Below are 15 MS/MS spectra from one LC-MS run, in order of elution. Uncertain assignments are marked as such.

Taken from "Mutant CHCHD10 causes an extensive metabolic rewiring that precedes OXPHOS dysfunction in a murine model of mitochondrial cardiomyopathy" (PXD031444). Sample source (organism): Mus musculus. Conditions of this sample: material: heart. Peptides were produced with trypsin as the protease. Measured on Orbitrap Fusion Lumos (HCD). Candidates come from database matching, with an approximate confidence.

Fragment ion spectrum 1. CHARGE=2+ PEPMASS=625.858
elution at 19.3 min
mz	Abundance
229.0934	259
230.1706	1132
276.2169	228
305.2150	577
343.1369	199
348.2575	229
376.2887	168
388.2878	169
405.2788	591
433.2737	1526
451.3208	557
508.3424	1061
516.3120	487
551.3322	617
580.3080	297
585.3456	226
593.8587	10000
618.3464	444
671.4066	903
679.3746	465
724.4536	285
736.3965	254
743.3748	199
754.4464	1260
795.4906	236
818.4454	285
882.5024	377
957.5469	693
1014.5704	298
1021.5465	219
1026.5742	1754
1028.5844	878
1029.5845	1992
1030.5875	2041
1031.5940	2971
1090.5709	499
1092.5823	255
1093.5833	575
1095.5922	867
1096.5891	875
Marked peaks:
451.3208  y1
724.4536  y4
795.4906  y5
229.0934  b2
343.1369  b3
305.2150  cleaved tag
Potential peptides:
- NNNLAVSSK[+304.2071] (prob. 75%)

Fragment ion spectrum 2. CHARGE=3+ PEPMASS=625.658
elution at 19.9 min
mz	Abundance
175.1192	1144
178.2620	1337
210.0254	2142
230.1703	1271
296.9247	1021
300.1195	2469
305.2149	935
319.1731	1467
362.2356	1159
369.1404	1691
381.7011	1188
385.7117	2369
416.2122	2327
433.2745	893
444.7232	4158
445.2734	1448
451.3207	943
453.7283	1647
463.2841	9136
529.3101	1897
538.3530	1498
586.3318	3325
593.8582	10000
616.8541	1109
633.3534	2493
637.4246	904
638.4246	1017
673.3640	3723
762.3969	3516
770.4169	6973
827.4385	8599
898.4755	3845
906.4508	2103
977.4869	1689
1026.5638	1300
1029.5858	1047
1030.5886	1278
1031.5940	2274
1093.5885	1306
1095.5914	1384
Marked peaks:
175.1192  y1
319.1731  y3
529.3101  y5
586.3318  y6
673.3640  y7
770.4169  y8
385.7117  y8^2+
827.4385  y9
898.4755  y10
362.2356  b1
463.2841  b2
633.3534  b4
762.3969  b5
906.4508  b7
977.4869  b8
445.2734  b2-18
300.1195  internal P[+15.9949]GE
305.2149  cleaved tag
Potential peptides:
- [+304.2071]-GTP[+15.9949]GESGAAGPSGPIGSR (prob. 75%)

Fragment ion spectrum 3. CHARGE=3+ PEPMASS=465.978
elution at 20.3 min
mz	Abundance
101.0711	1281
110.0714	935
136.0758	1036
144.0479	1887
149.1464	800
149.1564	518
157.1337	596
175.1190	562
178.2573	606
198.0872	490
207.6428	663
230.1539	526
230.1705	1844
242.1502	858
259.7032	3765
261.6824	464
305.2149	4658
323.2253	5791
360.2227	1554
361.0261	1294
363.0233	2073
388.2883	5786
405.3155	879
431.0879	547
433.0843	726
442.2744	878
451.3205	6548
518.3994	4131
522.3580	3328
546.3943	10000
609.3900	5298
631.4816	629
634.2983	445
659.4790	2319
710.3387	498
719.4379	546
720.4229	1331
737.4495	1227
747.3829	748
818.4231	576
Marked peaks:
451.3205  y1
522.3580  y2
261.6824  y2^2+
609.3900  y3
737.4495  y4
546.3943  b2
659.4790  b3
719.4379  y4-18
720.4229  y4-17
360.2227  y4-18^2+
405.3155  a1
518.3994  a2
631.4816  a3
242.1502  internal IQ
101.0711  immonium Q
305.2149  cleaved tag
Potential peptides:
- K[+304.2071]IIQSAK[+304.2071] (prob. 75%)
- [+304.2071]-KIIQSAK[+304.2071] (prob. 10%)
The fragments leave the site open.

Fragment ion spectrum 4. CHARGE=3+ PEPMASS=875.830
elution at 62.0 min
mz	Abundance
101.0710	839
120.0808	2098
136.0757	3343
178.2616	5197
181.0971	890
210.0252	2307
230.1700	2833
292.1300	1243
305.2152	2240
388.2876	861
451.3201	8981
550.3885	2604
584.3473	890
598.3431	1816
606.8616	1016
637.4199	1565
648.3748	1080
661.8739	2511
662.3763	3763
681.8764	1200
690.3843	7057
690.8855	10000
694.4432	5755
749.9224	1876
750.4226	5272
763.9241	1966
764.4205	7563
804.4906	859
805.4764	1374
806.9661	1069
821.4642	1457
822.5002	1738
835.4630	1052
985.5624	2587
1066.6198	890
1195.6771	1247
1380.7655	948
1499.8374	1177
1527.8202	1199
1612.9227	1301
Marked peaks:
451.3201  y1
550.3885  y2
637.4199  y3
694.4432  y4
822.5002  y5
985.5624  y6
1066.6198  b6
661.8739  b8^2+
690.3843  b9^2+
763.9241  b10^2+
804.4906  y5-18
805.4764  y5-17
835.4630  b4-17
681.8764  b9-17^2+
292.1300  internal YQ
101.0710  immonium Q
120.0808  immonium F
136.0757  immonium Y
305.2152  cleaved tag
662.3763  b8^2+ M+1
690.8855  b9^2+ M+1
764.4205  b10^2+ M+1
Potential peptides:
- [+304.2071]-REYVLTQQGFIYQGSVK[+304.2071] selected as M+1 (prob. 95%)
PTMs: a TMTpro tag on the N-terminus and a TMTpro tag on K17
Intensity explained: 69%
Protein's organism: Mus musculus
Order not shown by the fragments: R1-T6

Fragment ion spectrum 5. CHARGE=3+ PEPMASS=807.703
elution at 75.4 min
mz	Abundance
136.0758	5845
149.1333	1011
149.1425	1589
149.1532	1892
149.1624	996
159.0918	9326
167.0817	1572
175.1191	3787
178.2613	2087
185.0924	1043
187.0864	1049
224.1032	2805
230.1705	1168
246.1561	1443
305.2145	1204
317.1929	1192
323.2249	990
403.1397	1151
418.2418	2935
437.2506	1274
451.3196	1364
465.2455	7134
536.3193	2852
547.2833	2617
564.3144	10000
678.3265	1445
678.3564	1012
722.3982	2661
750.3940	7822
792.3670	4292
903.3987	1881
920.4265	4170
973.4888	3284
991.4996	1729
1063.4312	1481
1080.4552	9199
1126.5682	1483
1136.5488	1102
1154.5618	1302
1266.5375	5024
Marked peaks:
175.1191  y1
246.1561  y2
317.1929  y3
418.2418  y4
547.2833  y5
678.3265  y6
792.3670  y7
920.4265  y8
1080.4552  y9
1266.5375  y10
465.2455  b1
564.3144  b2
750.3940  b3
991.4996  b6
1154.5618  b7
903.3987  y8-17
1063.4312  y9-17
973.4888  b6-18
1136.5488  b7-18
437.2506  a1
536.3193  a2
722.3982  a3
1126.5682  a7
167.0817  internal PS-18
185.0924  internal PS
403.1397  internal C[+57.0215]QN
136.0758  immonium Y
159.0918  immonium W
305.2145  cleaved tag
Potential peptides:
- [+304.2071]-C[+57.0215]VWGPSYWC[+57.0215]QNMETAAR selected as M+1 (prob. 99%)
PTMs: a TMTpro tag on the N-terminus, carbamidomethylation on C1 and carbamidomethylation on C9
Intensity explained: 86%
Protein's organism: Mus musculus
Order not shown by the fragments: G4-S6

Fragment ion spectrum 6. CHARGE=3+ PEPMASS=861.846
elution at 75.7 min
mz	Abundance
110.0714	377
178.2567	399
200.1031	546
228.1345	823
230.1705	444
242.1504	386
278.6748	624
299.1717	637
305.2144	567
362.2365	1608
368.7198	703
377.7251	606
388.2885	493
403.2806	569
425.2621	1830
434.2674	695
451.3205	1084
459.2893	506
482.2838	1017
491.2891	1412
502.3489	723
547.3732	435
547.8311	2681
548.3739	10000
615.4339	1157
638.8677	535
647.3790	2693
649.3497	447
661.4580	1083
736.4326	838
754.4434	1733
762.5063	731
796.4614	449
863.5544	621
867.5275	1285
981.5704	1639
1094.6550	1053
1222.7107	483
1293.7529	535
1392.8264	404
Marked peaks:
451.3205  y1
548.3739  y2
661.4580  y3
762.5063  y4
863.5544  y5
362.2365  b1
459.2893  b2
754.4434  b5
867.5275  b6
981.5704  b7
1094.6550  b8
1222.7107  b9
1293.7529  b10
1392.8264  b11
736.4326  b5-18
200.1031  internal QA
228.1345  internal LN
242.1504  internal LQ
299.1717  internal QAV
305.2144  cleaved tag
Potential peptides:
- [+304.2071]-GPPPTLNLQAVQAQTTLPK[+304.2071] selected as M+1 (prob. 99%)
PTMs: a TMTpro tag on the N-terminus and a TMTpro tag on K19
Intensity explained: 59%
Protein's organism: Mus musculus
Order not shown by the fragments: P3-T5, Q12-Q14

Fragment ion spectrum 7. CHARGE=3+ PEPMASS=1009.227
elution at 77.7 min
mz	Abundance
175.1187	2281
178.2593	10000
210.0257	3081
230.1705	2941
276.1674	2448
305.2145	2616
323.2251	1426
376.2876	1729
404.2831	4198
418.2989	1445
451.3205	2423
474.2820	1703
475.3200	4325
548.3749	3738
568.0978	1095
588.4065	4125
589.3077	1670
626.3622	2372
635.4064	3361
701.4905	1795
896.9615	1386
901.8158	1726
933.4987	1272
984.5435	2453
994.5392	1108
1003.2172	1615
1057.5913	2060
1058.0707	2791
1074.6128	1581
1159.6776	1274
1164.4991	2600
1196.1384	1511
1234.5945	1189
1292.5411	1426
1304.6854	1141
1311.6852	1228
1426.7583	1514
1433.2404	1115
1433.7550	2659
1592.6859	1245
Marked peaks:
451.3205  y1
548.3749  y2
635.4064  y3
1057.5913  y7
404.2831  b1
475.3200  b2
588.4065  b3
701.4905  b4
984.5435  b15^2+
376.2876  a1
1003.2172  p-17^3+
305.2145  cleaved tag
Potential peptides:
- [+304.2071]-VALIGSPVDLTYRYDHLGDSPK[+304.2071] selected as M+1 (prob. 90%)
PTMs: a TMTpro tag on the N-terminus and a TMTpro tag on K22
Intensity explained: 38%
Protein's organism: Mus musculus
Order not shown by the fragments: G5-D15, H16-D19

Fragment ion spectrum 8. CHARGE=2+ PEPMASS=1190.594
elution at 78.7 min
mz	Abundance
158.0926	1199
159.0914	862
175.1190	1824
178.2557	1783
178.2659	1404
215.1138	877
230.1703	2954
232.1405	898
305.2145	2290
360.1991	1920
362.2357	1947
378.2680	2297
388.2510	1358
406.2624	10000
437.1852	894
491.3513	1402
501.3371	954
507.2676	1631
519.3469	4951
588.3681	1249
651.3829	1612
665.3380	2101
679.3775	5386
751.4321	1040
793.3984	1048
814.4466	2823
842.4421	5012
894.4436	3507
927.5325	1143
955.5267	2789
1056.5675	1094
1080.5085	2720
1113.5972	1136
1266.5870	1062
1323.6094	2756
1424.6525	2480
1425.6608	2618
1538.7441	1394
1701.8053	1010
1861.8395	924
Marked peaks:
175.1190  y1
232.1405  y2
360.1991  y4
507.2676  y5
665.3380  y7
793.3984  y8
894.4436  y9
1080.5085  y11
1266.5870  y12
1323.6094  y13
1424.6525  y14
406.2624  b1
519.3469  b2
679.3775  b3
842.4421  b4
955.5267  b5
1056.5675  b6
1113.5972  b7
158.0926  y1-17
215.1138  y2-17
501.3371  b2-18
378.2680  a1
491.3513  a2
651.3829  a3
814.4466  a4
927.5325  a5
437.1852  internal IC[+57.0215]Y
159.0914  immonium W
305.2145  cleaved tag
1425.6608  y14 M+1
Potential peptides:
- [+304.2071]-TIC[+57.0215]YITGWGETQGTFGAGR selected as M+1 (prob. 99%)
PTMs: a TMTpro tag on the N-terminus and carbamidomethylation on C3
Intensity explained: 83%
Protein's organism: Mus musculus
Order not shown by the fragments: G9-E10, G13-T14, G16-A17

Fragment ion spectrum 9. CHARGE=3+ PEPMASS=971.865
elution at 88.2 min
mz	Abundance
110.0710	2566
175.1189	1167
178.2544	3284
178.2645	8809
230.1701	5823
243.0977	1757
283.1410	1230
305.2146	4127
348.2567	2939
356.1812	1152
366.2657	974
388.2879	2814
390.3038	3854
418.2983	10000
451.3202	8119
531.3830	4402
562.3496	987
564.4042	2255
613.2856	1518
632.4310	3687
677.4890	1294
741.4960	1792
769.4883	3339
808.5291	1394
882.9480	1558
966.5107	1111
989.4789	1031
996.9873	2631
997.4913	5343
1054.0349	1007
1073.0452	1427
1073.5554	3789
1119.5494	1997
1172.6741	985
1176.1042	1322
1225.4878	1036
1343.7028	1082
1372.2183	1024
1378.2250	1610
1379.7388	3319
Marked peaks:
451.3202  y1
564.4042  y2
677.4890  y3
808.5291  y4
1172.6741  y7
1073.0452  y16^2+
418.2983  b1
531.3830  b2
632.4310  b3
769.4883  b4
996.9873  b15^2+
390.3038  a1
741.4960  a4
110.0710  immonium H
305.2146  cleaved tag
997.4913  b15^2+ M+1
Potential peptides:
- [+304.2071]-IITHPNFNGNTLDNDIMLIK[+304.2071] plus a sodium ion in place of a proton (+21.982 Da), site not determined (prob. 90%)
Protein's organism: Sus scrofa

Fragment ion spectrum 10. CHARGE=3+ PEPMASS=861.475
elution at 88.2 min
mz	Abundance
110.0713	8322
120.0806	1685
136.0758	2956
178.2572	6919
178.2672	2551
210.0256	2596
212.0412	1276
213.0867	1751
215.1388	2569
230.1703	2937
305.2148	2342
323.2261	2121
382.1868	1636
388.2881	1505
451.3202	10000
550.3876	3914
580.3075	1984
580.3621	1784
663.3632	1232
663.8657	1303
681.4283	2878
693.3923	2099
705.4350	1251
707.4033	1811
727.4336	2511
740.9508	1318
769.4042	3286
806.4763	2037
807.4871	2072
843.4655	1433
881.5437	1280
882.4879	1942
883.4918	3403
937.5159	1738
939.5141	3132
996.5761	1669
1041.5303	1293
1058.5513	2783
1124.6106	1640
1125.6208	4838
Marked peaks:
451.3202  y1
550.3876  y2
681.4283  y3
881.5437  y5
707.4033  b4
1058.5513  b7
120.0806  immonium F
136.0758  immonium Y
305.2148  cleaved tag
Potential peptides:
- [+304.2071]-GPFTYTSPSNTELSLMVK[+304.2071] selected as M+2 (prob. 85%)
PTMs: a TMTpro tag on the N-terminus and a TMTpro tag on K18
Intensity explained: 28%
Protein's organism: Mus musculus
Order not shown by the fragments: G1-T4, Y5-S7, P8-L13, S14-L15

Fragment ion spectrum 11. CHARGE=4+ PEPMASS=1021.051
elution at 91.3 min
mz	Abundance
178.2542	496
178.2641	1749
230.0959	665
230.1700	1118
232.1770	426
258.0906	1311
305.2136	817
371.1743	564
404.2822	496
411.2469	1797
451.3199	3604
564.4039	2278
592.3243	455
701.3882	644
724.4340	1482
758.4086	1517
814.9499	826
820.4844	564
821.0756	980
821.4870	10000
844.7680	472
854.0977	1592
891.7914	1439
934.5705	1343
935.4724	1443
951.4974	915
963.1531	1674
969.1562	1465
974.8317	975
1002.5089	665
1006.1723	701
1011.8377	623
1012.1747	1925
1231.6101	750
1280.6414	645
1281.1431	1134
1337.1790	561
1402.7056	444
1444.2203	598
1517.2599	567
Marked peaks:
451.3199  y1
564.4039  y2
724.4340  y3
821.4870  y4
411.2469  y4^2+
934.5705  y5
404.2822  b1
701.3882  b6^2+
758.4086  b7^2+
814.9499  b8^2+
951.4974  b11^2+
821.0756  b15^3+
1280.6414  b16^2+
854.0977  b16^3+
1337.1790  b17^2+
891.7914  b17^3+
1402.7056  b18^2+
935.4724  b18^3+
969.1562  b19^3+
1517.2599  b20^2+
1011.8377  b20^3+
1444.2203  b19-18^2+
230.0959  internal PC[+57.0215]-28
258.0906  internal PC[+57.0215]
371.1743  internal LPC[+57.0215]
305.2136  cleaved tag
1012.1747  b20^3+ M+1
1281.1431  b16^2+ M+1
Potential peptides:
- [+304.2071]-VK[+304.2071]EFC[+57.0215]ENLSADC[+57.0215]RENVIMTQILPC[+57.0215]IK[+304.2071] selected as M+1 (prob. 99%)
PTMs: a TMTpro tag on the N-terminus, a TMTpro tag on K2, carbamidomethylation on C5, carbamidomethylation on C12, carbamidomethylation on C24 and a TMTpro tag on K26
Intensity explained: 81%
Protein's organism: Mus musculus
Order not shown by the fragments: K2-E6, S9-D11, C12-N15

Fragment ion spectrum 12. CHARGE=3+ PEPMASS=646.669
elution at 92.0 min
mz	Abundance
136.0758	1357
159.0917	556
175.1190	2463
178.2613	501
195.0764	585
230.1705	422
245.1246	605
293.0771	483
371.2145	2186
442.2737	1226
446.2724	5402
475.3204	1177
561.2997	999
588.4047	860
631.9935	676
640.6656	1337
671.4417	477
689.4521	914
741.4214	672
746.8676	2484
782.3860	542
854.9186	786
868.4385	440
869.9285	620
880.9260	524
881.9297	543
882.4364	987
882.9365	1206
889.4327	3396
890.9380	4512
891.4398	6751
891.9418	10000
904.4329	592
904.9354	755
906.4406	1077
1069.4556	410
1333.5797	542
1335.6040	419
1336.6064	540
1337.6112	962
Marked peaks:
175.1190  y1
446.2724  y4
561.2997  y5
475.3204  b2
588.4047  b3
689.4521  b4
245.1246  y2-17
1069.4556  y9-17
1333.5797  y11-17
671.4417  b4-18
640.6656  p-18^3+
136.0758  immonium Y
159.0917  immonium W
Potential peptides:
- [+304.2071]-GLLTYTSWEDALSR + a sodium ion in place of a proton (+21.982 Da) (site open) (prob. 40%)

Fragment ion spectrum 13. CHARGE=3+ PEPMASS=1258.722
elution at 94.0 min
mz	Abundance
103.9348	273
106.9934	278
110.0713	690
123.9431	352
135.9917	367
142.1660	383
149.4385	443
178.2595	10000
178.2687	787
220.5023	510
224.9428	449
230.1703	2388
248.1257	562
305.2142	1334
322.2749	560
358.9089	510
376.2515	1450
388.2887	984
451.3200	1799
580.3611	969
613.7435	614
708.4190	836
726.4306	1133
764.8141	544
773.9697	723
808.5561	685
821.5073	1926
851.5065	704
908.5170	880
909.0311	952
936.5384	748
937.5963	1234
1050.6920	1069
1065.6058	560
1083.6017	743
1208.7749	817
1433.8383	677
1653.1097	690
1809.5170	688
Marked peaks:
451.3200  y1
580.3611  y2
708.4190  y3
821.5073  y4
936.5384  y5
1083.6017  y6
376.2515  b1
808.5561  b2
937.5963  b3
1050.6920  b4
726.4306  b7^2+
851.5065  b9^2+
908.5170  b10^2+
1433.8383  b7-18
773.9697  b8-18^2+
110.0713  immonium H
305.2142  cleaved tag
Potential peptides:
- [+304.2071]-AK[+304.2071]ELWQSIHNLEAEK[+304.2071]FDLQEK[+304.2071] selected as M+1 (prob. 99%)
PTMs: a TMTpro tag on the N-terminus, a TMTpro tag on K2, a TMTpro tag on K15 and a TMTpro tag on K21
Intensity explained: 43%
Protein's organism: Mus musculus
Order not shown by the fragments: W5-S7, I8-H9, L11-K15

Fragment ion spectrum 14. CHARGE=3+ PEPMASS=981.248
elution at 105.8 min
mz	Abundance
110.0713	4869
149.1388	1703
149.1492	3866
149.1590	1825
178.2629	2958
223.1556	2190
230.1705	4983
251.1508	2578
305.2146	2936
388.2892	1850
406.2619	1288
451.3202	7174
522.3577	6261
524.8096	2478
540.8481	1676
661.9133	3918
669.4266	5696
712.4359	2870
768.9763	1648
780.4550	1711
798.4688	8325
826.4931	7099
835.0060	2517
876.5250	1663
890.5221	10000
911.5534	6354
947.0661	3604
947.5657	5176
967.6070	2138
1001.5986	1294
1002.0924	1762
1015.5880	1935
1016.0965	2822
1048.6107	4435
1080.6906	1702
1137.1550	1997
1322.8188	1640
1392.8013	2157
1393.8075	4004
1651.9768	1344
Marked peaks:
451.3202  y1
522.3577  y2
669.4266  y3
798.4688  y4
911.5534  y5
1048.6107  y6
524.8096  y6^2+
406.2619  b1
967.6070  b3
1080.6906  b4
540.8481  b4^2+
1322.8188  b6
661.9133  b6^2+
712.4359  b7^2+
768.9763  b8^2+
1651.9768  b9
826.4931  b9^2+
890.5221  b10^2+
947.0661  b11^2+
1015.5880  b12^2+
780.4550  y4-18
223.1556  internal LH-28
251.1508  internal LH
110.0713  immonium H
305.2146  cleaved tag
947.5657  b11^2+ M+1
1016.0965  b12^2+ M+1
Potential peptides:
- [+304.2071]-TEK[+304.2071]LLETIDQLHLEFAK[+304.2071] selected as M+1 (prob. 99%)
PTMs: a TMTpro tag on the N-terminus, a TMTpro tag on K3 and a TMTpro tag on K17
Intensity explained: 76%
Protein's organism: Mus musculus
Order not shown by the fragments: E2-K3, L5-E6

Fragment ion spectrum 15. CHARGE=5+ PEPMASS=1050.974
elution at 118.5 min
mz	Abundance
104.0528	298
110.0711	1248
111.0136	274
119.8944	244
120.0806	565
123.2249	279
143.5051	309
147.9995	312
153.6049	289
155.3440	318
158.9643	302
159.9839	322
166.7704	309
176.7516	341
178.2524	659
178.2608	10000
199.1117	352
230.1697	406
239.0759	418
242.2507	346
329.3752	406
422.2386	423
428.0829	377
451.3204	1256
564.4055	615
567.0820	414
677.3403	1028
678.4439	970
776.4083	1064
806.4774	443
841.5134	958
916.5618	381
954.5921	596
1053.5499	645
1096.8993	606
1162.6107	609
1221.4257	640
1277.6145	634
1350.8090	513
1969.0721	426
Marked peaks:
451.3204  y1
564.4055  y2
678.4439  y3
841.5134  y4
954.5921  y5
1350.8090  y9
677.3403  b3
776.4083  b4
1277.6145  b8
1096.8993  b20^3+
104.0528  immonium M
110.0711  immonium H
120.0806  immonium F
Potential peptides:
- [+304.2071]-EDQVMQQNPPK[+304.2071]FDK[+304.2071]IEDMAMLTFLHEPAVLYNLK[+304.2071] selected as M+1 (prob. 90%)
PTMs: a TMTpro tag on the N-terminus, a TMTpro tag on K11, a TMTpro tag on K14 and a TMTpro tag on K34
Intensity explained: 34%
Order not shown by the fragments: E1-Q3, M5-N8, P9-M20, L21-H25, E26-V29